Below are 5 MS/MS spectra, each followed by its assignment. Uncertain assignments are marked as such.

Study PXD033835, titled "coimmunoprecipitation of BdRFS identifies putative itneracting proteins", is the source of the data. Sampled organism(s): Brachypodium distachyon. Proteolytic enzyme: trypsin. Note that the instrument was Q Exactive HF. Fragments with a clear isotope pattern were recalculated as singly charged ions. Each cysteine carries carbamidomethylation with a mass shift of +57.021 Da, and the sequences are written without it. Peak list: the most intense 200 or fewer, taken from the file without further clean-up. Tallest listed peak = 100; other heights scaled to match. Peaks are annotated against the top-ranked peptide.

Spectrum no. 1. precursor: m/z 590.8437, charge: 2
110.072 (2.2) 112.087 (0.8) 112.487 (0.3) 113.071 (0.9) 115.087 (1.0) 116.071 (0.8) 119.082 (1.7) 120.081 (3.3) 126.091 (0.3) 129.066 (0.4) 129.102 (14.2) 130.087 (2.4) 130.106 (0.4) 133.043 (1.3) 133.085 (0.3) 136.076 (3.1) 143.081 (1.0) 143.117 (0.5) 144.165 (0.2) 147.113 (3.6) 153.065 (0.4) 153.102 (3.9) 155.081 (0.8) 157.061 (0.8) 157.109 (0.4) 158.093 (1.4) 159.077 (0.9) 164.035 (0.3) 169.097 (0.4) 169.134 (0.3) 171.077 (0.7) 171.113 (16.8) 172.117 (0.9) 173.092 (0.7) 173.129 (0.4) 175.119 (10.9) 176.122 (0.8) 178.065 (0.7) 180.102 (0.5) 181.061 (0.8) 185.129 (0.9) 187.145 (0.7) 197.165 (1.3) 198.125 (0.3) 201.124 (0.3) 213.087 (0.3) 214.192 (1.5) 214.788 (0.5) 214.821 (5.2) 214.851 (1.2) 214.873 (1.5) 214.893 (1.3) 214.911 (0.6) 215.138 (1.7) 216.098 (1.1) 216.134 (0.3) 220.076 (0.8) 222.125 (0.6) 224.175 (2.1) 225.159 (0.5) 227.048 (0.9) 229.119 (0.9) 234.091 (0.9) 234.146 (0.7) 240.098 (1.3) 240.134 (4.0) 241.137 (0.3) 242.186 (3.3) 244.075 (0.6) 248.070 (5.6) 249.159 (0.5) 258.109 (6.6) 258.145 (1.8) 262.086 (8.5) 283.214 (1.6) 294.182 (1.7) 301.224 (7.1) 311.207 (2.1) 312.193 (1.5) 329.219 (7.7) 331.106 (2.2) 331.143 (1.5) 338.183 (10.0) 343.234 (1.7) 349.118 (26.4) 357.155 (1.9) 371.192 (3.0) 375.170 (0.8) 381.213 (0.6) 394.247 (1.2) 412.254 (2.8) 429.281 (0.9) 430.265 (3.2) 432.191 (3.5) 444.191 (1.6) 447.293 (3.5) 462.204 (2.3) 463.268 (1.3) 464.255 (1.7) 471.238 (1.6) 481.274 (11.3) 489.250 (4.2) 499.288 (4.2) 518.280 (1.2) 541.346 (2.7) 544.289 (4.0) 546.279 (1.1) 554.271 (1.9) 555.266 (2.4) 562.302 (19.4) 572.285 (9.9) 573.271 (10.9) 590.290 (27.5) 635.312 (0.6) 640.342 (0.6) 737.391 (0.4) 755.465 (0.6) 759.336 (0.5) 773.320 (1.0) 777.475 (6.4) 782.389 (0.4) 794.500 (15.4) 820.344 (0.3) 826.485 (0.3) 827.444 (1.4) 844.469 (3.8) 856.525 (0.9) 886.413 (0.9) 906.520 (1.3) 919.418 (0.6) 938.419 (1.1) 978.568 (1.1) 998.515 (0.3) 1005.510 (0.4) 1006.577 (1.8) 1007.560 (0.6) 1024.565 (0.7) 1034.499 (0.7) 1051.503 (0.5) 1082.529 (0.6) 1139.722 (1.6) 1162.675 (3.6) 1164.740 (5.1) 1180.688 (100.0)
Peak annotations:
175.119,y1 +R
541.346,y5
794.500,y7 +PR
159.077,b2 +GT
258.145,b3 +V
640.342,b6 +EPR
737.391,b7 +P
1006.577,b10 +GVL
157.109,y1-H2O
158.093,y1-NH3
777.475,y7-NH3
906.520,y8-NH3
240.134,b3-H2O
978.568,a10
1180.688,precursor
112.087,Imm-R-NH3
176.122,y1 iso1
241.137,b3-H2O iso1
Match: GTVEPRPGVLR - likely, 65%

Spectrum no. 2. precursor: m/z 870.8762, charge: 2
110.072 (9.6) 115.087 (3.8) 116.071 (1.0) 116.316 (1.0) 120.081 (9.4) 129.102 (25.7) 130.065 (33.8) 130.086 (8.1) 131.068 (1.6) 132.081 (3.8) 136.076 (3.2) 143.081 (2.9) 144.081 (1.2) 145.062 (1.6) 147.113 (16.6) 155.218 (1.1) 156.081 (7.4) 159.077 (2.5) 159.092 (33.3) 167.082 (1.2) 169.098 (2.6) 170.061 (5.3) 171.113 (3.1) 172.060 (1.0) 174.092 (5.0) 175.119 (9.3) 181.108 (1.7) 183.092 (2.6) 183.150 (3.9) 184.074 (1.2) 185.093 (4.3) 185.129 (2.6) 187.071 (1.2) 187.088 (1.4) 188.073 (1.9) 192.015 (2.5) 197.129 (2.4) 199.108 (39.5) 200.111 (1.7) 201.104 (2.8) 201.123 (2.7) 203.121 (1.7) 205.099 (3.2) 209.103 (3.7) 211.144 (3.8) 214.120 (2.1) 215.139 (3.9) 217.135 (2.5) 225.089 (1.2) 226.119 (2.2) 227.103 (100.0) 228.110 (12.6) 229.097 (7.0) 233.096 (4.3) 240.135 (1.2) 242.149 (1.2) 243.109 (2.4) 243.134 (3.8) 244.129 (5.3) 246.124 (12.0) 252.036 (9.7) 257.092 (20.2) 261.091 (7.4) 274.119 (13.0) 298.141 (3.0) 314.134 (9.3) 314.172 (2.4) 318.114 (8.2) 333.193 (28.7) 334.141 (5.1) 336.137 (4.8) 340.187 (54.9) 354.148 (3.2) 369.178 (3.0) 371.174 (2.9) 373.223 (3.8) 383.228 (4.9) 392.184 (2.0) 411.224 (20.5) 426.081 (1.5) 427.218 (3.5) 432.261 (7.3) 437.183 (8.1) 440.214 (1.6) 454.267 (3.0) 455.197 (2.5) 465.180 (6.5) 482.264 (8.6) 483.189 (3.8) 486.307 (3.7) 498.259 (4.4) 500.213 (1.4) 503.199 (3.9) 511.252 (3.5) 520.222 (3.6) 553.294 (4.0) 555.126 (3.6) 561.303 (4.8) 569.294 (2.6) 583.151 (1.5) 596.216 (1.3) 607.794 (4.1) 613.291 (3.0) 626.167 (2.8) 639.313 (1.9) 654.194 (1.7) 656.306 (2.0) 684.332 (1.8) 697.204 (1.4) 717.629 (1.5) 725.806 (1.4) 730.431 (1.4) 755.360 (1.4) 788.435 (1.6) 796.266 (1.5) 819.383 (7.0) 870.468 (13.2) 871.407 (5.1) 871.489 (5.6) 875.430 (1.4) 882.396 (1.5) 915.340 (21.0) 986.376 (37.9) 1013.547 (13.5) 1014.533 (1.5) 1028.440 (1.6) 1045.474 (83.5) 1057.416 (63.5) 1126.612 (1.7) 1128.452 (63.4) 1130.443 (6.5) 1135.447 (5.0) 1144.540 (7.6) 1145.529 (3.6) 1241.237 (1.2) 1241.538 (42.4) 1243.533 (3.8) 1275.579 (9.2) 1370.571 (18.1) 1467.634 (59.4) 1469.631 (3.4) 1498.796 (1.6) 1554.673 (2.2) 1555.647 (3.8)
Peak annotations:
175.119,y1 +R
656.306,y5
819.383,y6 +Y
1045.474,y8 +PE
1144.540,y9 +V
1275.579,y10 +M
261.091,b2 +ME
318.114,b3 +G
465.180,b4 +F
596.216,b5 +M
1028.440,y8-NH3
233.096,a2
437.183,a4
120.081,Imm-F
136.076,Imm-Y
Match: MEGFMVPEYFGNYR with an M+1 precursor - toss-up, 55%

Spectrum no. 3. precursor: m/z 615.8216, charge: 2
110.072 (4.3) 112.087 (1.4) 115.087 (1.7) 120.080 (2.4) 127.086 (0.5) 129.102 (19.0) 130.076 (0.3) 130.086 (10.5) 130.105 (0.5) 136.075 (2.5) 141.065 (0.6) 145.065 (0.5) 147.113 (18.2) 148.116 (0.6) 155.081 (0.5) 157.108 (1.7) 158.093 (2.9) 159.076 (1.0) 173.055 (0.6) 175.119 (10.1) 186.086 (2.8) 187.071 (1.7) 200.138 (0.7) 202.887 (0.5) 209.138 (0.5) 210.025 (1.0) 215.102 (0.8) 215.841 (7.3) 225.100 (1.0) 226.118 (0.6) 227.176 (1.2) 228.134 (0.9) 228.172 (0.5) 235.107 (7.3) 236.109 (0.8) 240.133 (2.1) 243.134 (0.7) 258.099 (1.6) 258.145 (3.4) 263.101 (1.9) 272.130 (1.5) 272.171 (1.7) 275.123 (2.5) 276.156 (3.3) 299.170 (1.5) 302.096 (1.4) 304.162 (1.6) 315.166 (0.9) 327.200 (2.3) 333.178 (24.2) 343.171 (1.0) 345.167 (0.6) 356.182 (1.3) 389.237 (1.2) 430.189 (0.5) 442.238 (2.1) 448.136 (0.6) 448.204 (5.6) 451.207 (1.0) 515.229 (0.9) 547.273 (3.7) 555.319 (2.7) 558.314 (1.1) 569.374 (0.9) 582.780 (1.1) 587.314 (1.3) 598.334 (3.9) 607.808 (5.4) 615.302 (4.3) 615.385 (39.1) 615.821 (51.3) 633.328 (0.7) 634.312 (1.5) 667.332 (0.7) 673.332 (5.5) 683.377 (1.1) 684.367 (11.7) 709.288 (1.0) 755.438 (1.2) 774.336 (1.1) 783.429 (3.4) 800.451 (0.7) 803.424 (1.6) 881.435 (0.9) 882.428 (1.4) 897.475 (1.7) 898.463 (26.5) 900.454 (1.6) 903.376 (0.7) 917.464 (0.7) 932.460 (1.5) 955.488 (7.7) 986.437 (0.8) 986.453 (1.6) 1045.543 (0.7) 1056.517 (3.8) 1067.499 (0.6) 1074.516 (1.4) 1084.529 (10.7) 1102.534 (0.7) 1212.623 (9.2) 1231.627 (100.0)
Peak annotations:
147.113,y1 +K
276.156,y2 +E
333.178,y3 +G
448.204,y4 +D
547.273,y5 +V
1074.516,y10
343.171,b3 +RGQ[+0.9840]
442.238,b4 +V
555.319,b5 +L
684.367,b6 +E
783.429,b7 +V
898.463,b8 +D
955.488,b9 +G
1084.529,b10 +E
129.102,y1-H2O
130.086,y1-NH3
258.145,y2-H2O
315.166,y3-H2O
430.189,y4-H2O
1056.517,y10-H2O
667.332,b6-NH3
881.435,b8-NH3
1067.499,b10-NH3
755.438,a7
615.821,precursor²⁺
302.096,DGE internal
112.087,Imm-R-NH3
130.105,y1-H2O iso1
148.116,y1 iso1
Match: RGQ[+0.9840]VLEVDGEK - near certain, 98%

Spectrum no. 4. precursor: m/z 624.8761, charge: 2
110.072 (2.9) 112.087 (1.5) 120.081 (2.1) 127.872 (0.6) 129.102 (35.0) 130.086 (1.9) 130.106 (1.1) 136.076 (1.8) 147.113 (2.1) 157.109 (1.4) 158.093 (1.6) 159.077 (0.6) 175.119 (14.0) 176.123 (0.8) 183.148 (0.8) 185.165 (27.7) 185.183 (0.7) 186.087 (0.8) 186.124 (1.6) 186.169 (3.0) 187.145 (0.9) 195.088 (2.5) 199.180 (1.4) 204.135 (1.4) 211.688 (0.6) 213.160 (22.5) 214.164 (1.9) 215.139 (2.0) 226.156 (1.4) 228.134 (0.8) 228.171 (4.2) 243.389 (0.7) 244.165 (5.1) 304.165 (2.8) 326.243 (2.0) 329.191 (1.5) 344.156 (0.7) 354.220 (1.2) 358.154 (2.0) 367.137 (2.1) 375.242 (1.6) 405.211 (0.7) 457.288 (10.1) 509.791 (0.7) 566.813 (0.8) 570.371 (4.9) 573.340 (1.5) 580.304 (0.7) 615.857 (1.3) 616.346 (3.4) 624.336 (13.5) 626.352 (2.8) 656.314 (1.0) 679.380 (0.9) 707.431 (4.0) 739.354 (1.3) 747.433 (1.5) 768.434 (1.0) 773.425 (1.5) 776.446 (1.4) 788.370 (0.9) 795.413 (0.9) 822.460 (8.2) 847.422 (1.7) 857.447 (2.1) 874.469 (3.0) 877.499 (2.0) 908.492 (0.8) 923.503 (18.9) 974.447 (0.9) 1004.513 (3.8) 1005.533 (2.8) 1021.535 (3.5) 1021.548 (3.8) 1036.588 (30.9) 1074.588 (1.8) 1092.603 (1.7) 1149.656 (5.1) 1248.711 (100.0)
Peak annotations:
147.113,y1 +K
244.165,y2 +P
457.288,y4 +GR
570.371,y5 +L
707.431,y6 +H
354.220,y6²⁺
822.460,y7 +S[+27.9949]
923.503,y8 +T
1036.588,y9 +L
213.160,b2 +VI
326.243,b3 +L
679.380,b6 +TS[+27.9949]H
129.102,y1-H2O
130.086,y1-NH3
226.156,y2-H2O
509.791,y9-H2O²⁺
185.165,a2
110.072,Imm-H
112.087,Imm-R-NH3
130.106,y1-H2O iso1
214.164,b2 iso1
Match: VILTS[+27.9949]HLGRPK - very likely, 85%

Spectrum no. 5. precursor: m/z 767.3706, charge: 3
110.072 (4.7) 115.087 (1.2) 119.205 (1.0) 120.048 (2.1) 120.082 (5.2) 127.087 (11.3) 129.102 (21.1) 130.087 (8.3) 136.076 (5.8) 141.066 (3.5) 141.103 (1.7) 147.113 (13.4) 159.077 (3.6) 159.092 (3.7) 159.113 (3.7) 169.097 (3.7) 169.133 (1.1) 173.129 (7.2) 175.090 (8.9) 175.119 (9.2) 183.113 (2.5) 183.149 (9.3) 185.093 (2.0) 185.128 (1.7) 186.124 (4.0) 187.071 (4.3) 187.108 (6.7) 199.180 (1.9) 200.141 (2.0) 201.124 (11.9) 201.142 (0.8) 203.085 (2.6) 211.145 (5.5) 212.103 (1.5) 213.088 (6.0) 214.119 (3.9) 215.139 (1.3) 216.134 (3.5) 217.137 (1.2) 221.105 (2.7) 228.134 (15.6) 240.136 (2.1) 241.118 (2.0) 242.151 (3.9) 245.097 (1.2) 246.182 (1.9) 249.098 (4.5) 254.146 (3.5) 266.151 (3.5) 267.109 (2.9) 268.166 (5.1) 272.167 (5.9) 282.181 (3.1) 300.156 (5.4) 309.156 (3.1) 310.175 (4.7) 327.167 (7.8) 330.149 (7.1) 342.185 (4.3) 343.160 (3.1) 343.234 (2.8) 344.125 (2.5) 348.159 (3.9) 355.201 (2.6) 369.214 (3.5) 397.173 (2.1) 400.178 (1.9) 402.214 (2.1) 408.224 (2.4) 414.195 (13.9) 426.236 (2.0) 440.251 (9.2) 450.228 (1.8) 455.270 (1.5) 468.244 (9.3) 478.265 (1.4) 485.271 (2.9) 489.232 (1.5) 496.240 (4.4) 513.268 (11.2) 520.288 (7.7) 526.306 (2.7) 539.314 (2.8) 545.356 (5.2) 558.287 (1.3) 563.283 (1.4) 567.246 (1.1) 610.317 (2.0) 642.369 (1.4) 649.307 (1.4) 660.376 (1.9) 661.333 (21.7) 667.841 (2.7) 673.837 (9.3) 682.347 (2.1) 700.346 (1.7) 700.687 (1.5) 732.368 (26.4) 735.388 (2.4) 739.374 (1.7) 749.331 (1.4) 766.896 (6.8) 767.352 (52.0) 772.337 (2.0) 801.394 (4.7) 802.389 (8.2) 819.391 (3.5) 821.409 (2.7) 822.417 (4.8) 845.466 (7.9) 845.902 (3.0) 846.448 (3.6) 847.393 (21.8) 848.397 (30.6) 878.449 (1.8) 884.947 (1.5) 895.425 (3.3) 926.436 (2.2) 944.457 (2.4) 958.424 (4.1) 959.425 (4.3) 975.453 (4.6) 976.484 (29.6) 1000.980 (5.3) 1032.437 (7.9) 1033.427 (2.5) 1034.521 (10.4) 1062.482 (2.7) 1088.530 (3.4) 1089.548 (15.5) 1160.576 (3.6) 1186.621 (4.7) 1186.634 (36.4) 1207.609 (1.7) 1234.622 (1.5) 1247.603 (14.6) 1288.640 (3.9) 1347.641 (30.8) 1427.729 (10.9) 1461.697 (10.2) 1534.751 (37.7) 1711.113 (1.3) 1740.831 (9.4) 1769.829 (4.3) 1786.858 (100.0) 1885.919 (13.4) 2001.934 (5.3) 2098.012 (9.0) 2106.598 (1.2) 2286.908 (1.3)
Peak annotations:
147.113,y1 +K
310.175,y2 +Y
610.317,y6
739.374,y7 +E
1207.609,y12
682.347,y13²⁺ +R
821.409,y15²⁺ +MF
1885.919,y17 +ML
1000.980,y18²⁺ +N[+0.9840]
2098.012,y19 +P
203.085,b2 +AM
845.902,b15²⁺
129.102,y1-H2O
130.087,y1-NH3
673.837,y13-NH3²⁺
175.090,a2
120.082,Imm-F
136.076,Imm-Y
Match: AMPN[+0.9840]MLMFRPADGKETAGAYK - toss-up, 50%